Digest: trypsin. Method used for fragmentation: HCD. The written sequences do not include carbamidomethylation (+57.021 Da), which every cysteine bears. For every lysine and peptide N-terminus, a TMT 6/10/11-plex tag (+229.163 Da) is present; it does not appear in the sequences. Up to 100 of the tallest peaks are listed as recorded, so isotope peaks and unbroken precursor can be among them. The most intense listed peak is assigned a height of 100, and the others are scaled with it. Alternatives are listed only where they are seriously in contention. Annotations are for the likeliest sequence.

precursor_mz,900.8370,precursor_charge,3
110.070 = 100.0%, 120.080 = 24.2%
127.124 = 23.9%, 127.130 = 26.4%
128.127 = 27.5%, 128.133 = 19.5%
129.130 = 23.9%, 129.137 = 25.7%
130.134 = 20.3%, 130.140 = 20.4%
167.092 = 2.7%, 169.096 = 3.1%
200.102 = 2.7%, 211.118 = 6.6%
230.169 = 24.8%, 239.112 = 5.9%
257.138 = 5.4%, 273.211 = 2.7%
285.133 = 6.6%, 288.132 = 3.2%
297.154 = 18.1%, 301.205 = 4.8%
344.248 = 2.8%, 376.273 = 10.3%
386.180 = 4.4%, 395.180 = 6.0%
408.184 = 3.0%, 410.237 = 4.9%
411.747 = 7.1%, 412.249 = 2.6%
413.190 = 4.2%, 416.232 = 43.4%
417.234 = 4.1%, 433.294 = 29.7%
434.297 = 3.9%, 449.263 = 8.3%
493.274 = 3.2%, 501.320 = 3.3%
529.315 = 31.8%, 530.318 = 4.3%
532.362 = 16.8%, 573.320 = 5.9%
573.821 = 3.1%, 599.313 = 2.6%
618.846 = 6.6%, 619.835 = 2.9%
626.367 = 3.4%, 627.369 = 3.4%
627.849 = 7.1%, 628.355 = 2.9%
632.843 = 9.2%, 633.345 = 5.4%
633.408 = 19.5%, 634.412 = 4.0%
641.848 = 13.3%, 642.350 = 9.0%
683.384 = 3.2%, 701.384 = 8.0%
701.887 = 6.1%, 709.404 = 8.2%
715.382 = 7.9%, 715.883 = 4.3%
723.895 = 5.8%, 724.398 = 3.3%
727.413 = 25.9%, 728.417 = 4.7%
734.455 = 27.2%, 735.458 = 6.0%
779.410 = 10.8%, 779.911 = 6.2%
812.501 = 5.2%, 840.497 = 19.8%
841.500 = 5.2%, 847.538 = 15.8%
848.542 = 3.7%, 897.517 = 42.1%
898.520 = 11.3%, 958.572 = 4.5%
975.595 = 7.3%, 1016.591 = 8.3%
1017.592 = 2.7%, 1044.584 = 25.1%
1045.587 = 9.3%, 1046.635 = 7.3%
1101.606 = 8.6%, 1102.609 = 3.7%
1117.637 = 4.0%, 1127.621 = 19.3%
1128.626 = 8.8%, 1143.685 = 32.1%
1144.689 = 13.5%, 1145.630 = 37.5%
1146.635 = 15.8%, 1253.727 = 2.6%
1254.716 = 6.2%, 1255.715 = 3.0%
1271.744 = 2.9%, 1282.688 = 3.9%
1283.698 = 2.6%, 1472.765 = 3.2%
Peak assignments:
110.07  immonium H
120.08  immonium F
127.12  reporter ion
127.13  reporter ion
128.13  reporter ion
128.13  reporter ion
129.13  reporter ion
129.14  reporter ion
130.13  reporter ion
130.14  reporter ion
169.10  int(PA)
200.10  int(AQ)
211.12  int(TH-CO)
230.17  cleaved tag
239.11  int(TH)
257.14  int(HF-CO)
273.21  a1
285.13  int(HF)
297.15  int(QPA)
301.21  b1
376.27  y1
386.18  int(FTH)
410.24  int(PAQL)
413.19  int(HFQ)
416.23  b2
417.23  b2 iso1
433.29  y2
434.30  y2 iso1
501.32  a3
529.32  b3
530.32  b3 iso1
532.36  y3
626.37  b4
627.37  y10-H2O^2+
632.84  b10-H2O^2+
633.35  b10-H2O^2+ iso1
633.41  y4
634.41  y4 iso1
641.85  b10^2+
642.35  b10^2+ iso1
709.40  b5-H2O
715.38  b11^2+
715.88  b11^2+ iso1
727.41  b5
728.42  b5 iso1
734.46  y5
735.46  y5 iso1
779.41  b12^2+
779.91  b12^2+ iso1
812.50  a6
840.50  b6
841.50  b6 iso1
847.54  y6
848.54  y6 iso1
897.52  b7
898.52  b7 iso1
958.57  y7-NH3
975.60  y7
1016.59  a8
1017.59  a8 iso1
1044.58  b8
1045.59  b8 iso1
1046.64  y8
1117.64  a9
1127.62  b9-H2O
1128.63  b9-H2O iso1
1143.69  y9
1144.69  y9 iso1
1145.63  b9
1146.64  b9 iso1
1253.73  y10-H2O
1254.72  y10-NH3
1255.72  y10-NH3 iso1
1271.74  y10
1282.69  b10
1283.70  b10 iso1
Suggested sequence: ADLPTLGFTHFQPAQLTTVGK
Probability: 0.99
Chemical formula: C119[13C]8H200N28[15N]2O34
Precursor mass error: -5.9 ppm
Intensity explained: 90%
Measured neutral mass: 2699.489 Da
Order not shown by the fragments: none